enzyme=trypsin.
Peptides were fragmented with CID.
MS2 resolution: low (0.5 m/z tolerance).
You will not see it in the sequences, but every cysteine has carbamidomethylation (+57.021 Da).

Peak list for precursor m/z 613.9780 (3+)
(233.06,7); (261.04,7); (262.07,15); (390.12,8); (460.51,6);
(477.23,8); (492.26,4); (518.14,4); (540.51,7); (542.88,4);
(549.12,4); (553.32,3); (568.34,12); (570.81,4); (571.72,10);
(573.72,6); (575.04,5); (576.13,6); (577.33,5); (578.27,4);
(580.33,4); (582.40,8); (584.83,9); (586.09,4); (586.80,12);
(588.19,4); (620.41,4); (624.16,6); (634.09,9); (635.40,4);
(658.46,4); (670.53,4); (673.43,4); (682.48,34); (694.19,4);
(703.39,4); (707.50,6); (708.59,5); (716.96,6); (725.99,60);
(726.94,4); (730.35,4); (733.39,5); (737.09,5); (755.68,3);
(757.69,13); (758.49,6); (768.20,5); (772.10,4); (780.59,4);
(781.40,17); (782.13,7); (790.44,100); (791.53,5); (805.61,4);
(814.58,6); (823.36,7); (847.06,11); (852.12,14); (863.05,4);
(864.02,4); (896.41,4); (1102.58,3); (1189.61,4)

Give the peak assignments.
y2 +SR at 262.07, y4 +DD at 492.26, y5 +K at 620.41, y6 +I at 733.39, y7 +Y at 896.41, y11^2+ at 634.09, y12^2+ +P at 682.48, y13^2+ +S at 725.99, y14^2+ +E at 790.44, y15^2+ +L at 847.06, b2 +M[+15.9949]L at 261.04, b3 +E at 390.12, b4 +S at 477.23, a2 at 233.06

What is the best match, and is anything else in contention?
1. M[+15.9949]LESPSVAIYIKDDSR [0.99]

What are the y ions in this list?
y2, y4, y5, y6, y7, y11, y12, y13, y14 and y15.